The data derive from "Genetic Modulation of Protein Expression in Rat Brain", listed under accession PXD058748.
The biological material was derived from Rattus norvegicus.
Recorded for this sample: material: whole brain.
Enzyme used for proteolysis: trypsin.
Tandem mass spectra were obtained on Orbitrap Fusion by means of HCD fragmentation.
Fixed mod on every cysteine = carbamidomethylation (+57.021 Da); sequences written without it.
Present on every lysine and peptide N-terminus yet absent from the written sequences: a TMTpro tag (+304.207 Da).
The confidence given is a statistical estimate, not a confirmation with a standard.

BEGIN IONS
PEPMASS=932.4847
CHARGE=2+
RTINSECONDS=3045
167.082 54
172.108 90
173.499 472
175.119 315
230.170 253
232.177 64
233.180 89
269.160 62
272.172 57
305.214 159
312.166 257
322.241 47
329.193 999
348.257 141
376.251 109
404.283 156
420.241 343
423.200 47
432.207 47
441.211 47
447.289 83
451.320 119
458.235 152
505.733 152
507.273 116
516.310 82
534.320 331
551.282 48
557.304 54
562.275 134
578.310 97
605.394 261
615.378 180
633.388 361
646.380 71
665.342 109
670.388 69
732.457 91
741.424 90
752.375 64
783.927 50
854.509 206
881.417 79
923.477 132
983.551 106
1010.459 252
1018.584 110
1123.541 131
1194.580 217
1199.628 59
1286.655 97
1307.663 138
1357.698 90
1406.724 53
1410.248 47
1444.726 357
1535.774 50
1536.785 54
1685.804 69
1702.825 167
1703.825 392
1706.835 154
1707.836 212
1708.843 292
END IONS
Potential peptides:
* DSASSEELALVEPGR (0.99)
Calculated mass: 1862.9546 Da
Precursor mass error: +0.1 ppm
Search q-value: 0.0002
Stretches of unproven order: P13-G14
Ion assignments:
175.12	y1
329.19	y3
458.24	y4
557.30	y5
670.39	y6
741.42	y7
854.51	y8
983.55	y9
1199.63	y11
1286.66	y12
1357.70	y13
1444.73	y14
420.24	b1
507.27	b2
578.31	b3
665.34	b4
752.38	b5
881.42	b6
1010.46	b7
1123.54	b8
1194.58	b9
1307.66	b10
1406.72	b11
1535.77	b12
312.17	y3-NH3
441.21	y4-NH3
923.48	parent-H2O++
305.21	tag ion
1536.79	b12 isotope